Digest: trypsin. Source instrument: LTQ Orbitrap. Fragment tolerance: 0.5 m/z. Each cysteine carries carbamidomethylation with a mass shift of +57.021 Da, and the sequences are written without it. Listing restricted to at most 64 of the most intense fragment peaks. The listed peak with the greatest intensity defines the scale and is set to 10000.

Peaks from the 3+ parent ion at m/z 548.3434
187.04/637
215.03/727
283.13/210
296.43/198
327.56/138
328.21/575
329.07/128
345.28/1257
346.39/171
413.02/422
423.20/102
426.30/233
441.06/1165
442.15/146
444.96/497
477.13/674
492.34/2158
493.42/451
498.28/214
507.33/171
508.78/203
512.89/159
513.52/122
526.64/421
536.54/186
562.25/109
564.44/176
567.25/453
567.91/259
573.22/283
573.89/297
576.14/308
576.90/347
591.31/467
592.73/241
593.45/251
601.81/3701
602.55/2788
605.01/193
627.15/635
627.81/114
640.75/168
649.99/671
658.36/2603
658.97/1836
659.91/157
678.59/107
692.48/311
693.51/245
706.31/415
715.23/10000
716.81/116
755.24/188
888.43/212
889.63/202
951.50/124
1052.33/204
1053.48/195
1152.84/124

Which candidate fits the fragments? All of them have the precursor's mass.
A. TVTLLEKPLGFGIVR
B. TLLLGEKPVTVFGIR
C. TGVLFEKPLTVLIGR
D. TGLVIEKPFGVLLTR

The peptide is TLLLGEKPVTVFGIR (B).

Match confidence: 0.99
Labelled peaks:
m/z 715.23: y13++
m/z 601.81: y11++
m/z 658.36: y12++
m/z 492.34: y4+
m/z 345.28: y3+
m/z 441.06: b4+
m/z 215.03: b2+
m/z 477.13: y13+++
m/z 187.04: a2+
m/z 627.15: b6+
m/z 444.96: y8++
m/z 591.31: y5+
m/z 493.42: y4+ 13C
m/z 692.48: y6+
m/z 498.28: b5+
m/z 888.43: y8+
m/z 442.15: b4+ 13C